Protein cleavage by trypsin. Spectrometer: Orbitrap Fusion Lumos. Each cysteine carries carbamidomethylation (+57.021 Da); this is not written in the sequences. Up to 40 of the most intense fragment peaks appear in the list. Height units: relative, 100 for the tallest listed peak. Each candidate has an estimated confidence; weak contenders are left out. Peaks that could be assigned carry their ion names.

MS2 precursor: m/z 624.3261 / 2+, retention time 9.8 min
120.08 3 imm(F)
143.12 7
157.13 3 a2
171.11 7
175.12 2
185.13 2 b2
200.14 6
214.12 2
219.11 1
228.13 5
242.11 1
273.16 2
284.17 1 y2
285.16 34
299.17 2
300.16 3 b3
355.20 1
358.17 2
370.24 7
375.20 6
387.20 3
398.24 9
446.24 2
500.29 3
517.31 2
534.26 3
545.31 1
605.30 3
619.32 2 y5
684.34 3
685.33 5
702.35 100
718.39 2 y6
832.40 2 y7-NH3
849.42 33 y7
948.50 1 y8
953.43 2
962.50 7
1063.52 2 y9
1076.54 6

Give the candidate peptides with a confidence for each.
ALDVMVSTFHK [95%]
Probably co-isolated: AVNLFPAGTNSR (2+, m/z 623.83): b2 171.11, y1 175.12, b3 285.16, b4 398.24, y5 534.26, y6 605.30, y7 702.35, y9 962.50, y10 1076.54